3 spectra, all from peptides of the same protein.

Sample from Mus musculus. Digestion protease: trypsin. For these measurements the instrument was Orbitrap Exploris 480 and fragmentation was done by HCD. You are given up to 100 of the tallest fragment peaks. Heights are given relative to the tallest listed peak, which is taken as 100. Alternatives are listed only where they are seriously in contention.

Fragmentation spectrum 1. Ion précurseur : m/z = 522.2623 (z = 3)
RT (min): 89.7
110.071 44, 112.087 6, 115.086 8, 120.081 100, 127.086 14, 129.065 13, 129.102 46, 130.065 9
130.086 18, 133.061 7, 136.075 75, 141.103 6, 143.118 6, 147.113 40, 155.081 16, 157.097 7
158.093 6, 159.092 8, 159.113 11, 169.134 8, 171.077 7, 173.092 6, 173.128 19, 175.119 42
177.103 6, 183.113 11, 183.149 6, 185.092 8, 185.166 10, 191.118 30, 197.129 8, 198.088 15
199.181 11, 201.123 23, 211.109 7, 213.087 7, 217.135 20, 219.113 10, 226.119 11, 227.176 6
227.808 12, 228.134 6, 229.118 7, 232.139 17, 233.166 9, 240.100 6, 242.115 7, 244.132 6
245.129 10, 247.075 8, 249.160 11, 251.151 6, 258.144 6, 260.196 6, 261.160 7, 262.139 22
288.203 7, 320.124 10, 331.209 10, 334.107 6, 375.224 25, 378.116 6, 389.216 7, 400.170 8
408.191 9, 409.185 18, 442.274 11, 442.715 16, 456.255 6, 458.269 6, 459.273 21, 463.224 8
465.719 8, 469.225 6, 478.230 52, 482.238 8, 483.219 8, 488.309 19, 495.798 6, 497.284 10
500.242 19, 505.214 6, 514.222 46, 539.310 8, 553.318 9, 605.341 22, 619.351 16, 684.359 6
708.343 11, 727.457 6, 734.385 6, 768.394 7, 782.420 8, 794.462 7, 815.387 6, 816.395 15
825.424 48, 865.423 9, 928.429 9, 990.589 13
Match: NKEQLSDMMILDK - 0.99
Interpreted peaks: 147.113 is y1, 262.139 is y2, 375.224 is y3, 488.309 is y4, 619.351 is y5, 865.423 is y7, 500.242 is b4, 815.387 is b7, 408.191 is b7^2, 129.102 is y1-18, 130.086 is y1-17, 244.132 is y2-18, 226.119 is b2-17, 482.238 is b4-18, 483.219 is b4-17, 242.115 is b4-17^2, 928.429 is b8-18

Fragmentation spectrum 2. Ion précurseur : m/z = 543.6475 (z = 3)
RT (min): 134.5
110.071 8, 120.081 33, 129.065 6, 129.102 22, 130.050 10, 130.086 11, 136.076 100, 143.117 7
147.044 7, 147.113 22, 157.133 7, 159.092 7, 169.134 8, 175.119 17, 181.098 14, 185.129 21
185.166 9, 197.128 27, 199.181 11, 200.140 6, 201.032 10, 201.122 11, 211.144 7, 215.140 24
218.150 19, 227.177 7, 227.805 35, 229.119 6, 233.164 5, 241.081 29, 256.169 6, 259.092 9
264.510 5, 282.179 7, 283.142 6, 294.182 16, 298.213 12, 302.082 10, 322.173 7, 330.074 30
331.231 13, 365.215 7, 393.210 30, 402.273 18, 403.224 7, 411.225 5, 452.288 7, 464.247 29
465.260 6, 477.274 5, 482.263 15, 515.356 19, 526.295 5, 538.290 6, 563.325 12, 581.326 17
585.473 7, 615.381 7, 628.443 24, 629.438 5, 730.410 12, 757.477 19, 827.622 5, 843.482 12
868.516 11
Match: EPLAAVYQELLALAK - 0.99
Interpreted peaks: 147.113 is y1, 218.150 is y2, 331.231 is y3, 402.273 is y4, 515.356 is y5, 628.443 is y6, 757.477 is y7, 411.225 is b4, 482.263 is b5, 581.326 is b6, 129.102 is y1-18, 130.086 is y1-17, 200.140 is y2-18, 201.122 is y2-17, 868.516 is y8-17, 322.173 is b3-18, 393.210 is b4-18, 464.247 is b5-18, 563.325 is b6-18, 157.133 is int. LA-28, 185.129 is int. LA, 199.181 is int. LL-28, 211.144 is int. PL, 227.177 is int. LL, 298.213 is int. LLA, 452.288 is int. PLAAV, 136.076 is imm Y

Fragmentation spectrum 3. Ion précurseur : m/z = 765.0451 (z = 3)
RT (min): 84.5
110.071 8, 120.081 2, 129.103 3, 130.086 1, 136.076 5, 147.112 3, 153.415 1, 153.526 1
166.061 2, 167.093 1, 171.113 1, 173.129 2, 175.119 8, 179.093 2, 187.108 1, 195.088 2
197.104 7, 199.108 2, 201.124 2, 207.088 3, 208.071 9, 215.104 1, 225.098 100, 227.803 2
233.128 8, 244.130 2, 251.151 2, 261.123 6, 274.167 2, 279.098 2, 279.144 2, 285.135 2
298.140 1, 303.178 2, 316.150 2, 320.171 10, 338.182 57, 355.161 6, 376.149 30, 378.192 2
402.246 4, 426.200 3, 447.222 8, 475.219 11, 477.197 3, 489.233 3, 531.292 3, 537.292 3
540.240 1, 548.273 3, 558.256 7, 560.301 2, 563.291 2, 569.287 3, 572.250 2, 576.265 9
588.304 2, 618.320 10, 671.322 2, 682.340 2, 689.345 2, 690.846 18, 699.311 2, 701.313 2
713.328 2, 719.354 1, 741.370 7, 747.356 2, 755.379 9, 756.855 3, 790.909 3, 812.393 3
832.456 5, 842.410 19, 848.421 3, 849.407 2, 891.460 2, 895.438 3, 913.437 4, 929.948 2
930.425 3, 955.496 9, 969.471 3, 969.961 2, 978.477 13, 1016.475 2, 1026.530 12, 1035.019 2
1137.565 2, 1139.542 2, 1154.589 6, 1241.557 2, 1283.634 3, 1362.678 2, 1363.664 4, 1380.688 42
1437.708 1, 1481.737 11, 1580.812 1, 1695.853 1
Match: SHLPYDVTPEQALSHSEVQR - 0.99
Interpreted peaks: 175.119 is y1, 303.178 is y2, 402.246 is y3, 531.292 is y4, 618.320 is y5, 755.379 is y6, 378.192 is y6^2, 842.410 is y7, 955.496 is y8, 1026.530 is y9, 1154.589 is y10, 1283.634 is y11, 1380.688 is y12, 690.846 is y12^2, 1481.737 is y13, 741.370 is y13^2, 1580.812 is y14, 790.909 is y14^2, 848.421 is y15^2, 929.948 is y16^2, 978.477 is y17^2, 1035.019 is y18^2, 225.098 is b2, 338.182 is b3, 713.328 is b6, 812.393 is b7, 913.437 is b8, 1139.542 is b10, 1137.565 is y10-17, 569.287 is y10-17^2, 1362.678 is y12-18, 1363.664 is y12-17, 682.340 is y12-17^2, 969.471 is y17-18^2, 969.961 is y17-17^2, 207.088 is b2-18, 320.171 is b3-18, 895.438 is b8-18, 197.104 is a2, 171.113 is int. TP-28, 173.129 is int. VT-28, 187.108 is int. DV-28, 199.108 is int. TP, 201.124 is int. VT, 215.104 is int. DV, 233.128 is int. PY-28, 251.151 is int. HL, 261.123 is int. PY, 279.098 is int. YD, 298.140 is int. DVT-18, 316.150 is int. DVT, 355.161 is int. PEQ, 376.149 is int. PYD, 426.200 is int. PEQA, 475.219 is int. PYDV, 489.233 is int. LPYD, 576.265 is int. PYDVT, 110.071 is imm H, 136.076 is imm Y

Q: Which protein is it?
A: IQ motif containing GTPase activating protein 3 (Iqgap3, F8VQ29).